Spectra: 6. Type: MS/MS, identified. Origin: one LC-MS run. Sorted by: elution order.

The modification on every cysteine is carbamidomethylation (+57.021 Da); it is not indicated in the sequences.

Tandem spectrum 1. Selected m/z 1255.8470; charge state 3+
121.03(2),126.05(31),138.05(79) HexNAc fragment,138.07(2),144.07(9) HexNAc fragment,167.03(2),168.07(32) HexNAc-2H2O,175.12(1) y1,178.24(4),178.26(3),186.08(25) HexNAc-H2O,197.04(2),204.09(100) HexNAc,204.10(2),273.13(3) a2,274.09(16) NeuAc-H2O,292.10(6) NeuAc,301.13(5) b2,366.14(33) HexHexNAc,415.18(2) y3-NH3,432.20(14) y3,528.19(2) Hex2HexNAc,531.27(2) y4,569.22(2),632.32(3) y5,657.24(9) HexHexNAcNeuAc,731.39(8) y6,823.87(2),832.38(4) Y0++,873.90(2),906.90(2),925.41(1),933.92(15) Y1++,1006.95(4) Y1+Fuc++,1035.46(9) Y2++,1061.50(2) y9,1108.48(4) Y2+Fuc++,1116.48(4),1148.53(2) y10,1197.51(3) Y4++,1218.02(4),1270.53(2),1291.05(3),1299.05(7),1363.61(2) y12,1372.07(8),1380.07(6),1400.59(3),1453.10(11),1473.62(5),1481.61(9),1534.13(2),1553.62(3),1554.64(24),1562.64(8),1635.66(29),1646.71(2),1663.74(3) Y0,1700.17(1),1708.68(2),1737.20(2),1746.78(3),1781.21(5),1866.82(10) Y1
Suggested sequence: HYTN[Glycan:HexNAc5Hex4Fuc1NeuAc1]SSQDVTVPCR isolated at M+1 (good)
Chemical formula: C149H238N28O82S; Monoisotopic mass: 3763.5035 Da; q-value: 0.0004; Precursor neutral mass: 3764.519 Da (M+1 peak); Order taken from the database: H1-Y2, T3-N4, S6-D8, P12-C13

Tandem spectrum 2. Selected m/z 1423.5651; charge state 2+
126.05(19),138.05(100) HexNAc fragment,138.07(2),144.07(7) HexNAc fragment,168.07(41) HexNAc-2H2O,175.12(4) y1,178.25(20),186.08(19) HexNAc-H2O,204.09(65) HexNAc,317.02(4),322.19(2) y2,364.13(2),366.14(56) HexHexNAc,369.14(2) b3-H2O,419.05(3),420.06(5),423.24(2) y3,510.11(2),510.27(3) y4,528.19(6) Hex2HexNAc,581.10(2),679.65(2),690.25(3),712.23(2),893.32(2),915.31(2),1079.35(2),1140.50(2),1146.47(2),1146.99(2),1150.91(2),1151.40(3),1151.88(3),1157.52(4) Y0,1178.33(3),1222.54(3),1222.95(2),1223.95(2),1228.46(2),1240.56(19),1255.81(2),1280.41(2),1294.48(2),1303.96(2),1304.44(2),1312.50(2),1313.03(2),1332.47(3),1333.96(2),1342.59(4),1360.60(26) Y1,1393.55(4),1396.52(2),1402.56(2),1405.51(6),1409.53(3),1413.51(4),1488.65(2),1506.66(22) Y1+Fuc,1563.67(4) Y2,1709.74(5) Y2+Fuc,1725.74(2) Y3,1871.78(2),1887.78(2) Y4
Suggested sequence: EEQFN[Glycan:HexNAc2Hex7Fuc1]STFR isolated at M+2 (good)
Chemical formula: C114H178N16O67; Monoisotopic mass: 2843.1013 Da; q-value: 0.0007; Precursor neutral mass: 2845.116 Da (M+2 peak); Order taken from the database: E1-N5

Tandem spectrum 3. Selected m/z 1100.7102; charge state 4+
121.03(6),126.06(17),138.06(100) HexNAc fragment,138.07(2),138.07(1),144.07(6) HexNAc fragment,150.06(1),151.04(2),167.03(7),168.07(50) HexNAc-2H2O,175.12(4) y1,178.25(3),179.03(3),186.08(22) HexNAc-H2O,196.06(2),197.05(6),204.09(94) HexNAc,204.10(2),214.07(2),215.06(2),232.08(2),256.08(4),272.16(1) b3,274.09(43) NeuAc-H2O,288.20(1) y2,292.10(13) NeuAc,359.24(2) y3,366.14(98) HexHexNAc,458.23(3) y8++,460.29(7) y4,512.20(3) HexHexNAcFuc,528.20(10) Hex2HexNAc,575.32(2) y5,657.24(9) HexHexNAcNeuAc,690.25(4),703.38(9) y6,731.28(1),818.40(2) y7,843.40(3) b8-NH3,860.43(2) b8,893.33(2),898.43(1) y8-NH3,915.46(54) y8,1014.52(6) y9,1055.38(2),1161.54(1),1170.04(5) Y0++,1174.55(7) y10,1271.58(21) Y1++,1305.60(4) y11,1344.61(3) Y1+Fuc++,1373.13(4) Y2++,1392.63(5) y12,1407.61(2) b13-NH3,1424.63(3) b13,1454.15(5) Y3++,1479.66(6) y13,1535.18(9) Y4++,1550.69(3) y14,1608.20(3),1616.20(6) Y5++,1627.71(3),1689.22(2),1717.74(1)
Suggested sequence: GLTFQQN[Glycan:HexNAc4Hex5Fuc1NeuAc1]ASSMCVPDQDTAIR isolated at M+1 (good)
Chemical formula: C175H284N34O92S2; Monoisotopic mass: 4397.8031 Da; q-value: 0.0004; Precursor neutral mass: 4398.812 Da (M+1 peak); Order taken from the database: G1-T3, F4-N7

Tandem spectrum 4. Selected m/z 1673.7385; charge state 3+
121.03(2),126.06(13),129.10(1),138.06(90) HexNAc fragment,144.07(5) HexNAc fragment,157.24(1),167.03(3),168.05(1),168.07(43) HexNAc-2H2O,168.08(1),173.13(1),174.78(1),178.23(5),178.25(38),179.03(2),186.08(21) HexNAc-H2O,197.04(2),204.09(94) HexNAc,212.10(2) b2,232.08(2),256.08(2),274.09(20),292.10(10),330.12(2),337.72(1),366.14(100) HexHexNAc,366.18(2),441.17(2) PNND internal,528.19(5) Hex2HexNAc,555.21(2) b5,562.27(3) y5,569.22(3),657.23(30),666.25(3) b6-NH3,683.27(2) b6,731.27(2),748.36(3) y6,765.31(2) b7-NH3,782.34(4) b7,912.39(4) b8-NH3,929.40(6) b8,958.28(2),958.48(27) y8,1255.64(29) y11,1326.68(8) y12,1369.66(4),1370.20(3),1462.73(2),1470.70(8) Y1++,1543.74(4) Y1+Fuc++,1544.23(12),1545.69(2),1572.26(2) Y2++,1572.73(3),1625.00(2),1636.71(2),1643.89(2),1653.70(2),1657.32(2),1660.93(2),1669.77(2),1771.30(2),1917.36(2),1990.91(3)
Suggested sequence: NPNNDQVFPNGTLAPSIPIWGGSWR with an N-glycan of about 2280 Da, composition not settled, taking the precursor as the M+2 isotope peak (good)
Precursor neutral mass: 5018.194 Da

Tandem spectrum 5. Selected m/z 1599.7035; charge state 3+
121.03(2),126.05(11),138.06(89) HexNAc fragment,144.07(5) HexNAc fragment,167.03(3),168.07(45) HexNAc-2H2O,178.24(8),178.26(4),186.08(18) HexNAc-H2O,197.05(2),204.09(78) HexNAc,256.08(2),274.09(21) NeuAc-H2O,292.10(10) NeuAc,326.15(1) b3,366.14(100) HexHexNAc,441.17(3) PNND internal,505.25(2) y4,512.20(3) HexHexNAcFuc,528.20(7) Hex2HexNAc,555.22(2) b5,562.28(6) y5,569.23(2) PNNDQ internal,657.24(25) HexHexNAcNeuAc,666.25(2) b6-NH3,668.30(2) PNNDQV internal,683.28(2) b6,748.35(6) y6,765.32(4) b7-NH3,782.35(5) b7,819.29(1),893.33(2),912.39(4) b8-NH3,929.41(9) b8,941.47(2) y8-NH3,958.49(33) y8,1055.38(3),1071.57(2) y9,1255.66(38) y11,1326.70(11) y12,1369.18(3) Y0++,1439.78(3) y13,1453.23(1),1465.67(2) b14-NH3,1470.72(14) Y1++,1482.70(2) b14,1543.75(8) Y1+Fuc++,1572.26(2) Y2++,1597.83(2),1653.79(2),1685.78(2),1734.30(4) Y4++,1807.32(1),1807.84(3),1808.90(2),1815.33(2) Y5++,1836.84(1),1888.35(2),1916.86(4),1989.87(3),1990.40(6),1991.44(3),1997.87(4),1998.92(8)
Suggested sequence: NPNNDQVFPN[Glycan:HexNAc4Hex5Fuc1NeuAc1]GTLAPSIPIWGGSWR (good)
Chemical formula: C203H310N40O93; Monoisotopic mass: 4796.0758 Da; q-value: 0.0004; Precursor neutral mass: 4796.089 Da; Order taken from the database: N1-N3, N4-D5, P9-T12, P15-S16, P18-I19, G22-R25

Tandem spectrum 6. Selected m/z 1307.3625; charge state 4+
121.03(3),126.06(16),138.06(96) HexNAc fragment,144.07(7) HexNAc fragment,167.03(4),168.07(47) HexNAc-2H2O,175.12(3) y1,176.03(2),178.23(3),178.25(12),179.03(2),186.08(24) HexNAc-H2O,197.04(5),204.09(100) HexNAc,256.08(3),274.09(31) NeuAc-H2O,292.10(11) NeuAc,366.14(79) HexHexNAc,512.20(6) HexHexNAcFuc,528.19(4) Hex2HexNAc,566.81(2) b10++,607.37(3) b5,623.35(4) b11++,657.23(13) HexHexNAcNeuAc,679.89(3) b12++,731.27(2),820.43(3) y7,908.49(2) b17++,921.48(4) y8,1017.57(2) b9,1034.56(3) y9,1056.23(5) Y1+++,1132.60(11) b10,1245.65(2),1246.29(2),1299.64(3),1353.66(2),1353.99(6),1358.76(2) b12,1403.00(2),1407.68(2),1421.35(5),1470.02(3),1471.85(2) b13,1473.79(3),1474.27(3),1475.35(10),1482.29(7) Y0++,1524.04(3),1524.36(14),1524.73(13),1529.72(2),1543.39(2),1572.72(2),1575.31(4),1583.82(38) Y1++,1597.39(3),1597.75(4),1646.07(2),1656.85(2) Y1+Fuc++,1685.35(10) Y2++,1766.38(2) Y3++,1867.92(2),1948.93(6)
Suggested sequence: LSLHRPALEDLLLGSEAN[Glycan:HexNAc5Hex5Fuc1NeuAc1]LTCTLTGLR (good)
Chemical formula: C215H361N43O103S; Monoisotopic mass: 5225.4053 Da; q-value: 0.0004; Precursor neutral mass: 5225.421 Da; Order taken from the database: L1-R5, P6-E9, G14-A17, C21-L26

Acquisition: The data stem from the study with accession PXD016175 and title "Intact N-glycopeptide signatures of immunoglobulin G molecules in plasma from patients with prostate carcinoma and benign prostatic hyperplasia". Species sampled: Homo sapiens. Recorded for this sample: material: blood plasma, purified IgG; clinical group: prostate carcinoma; extract: HILIC N-glycopeptide enrichment. The protein sample was treated with trypsin for digestion. The instrument was Orbitrap Fusion Lumos, and the fragmentation method was HCD.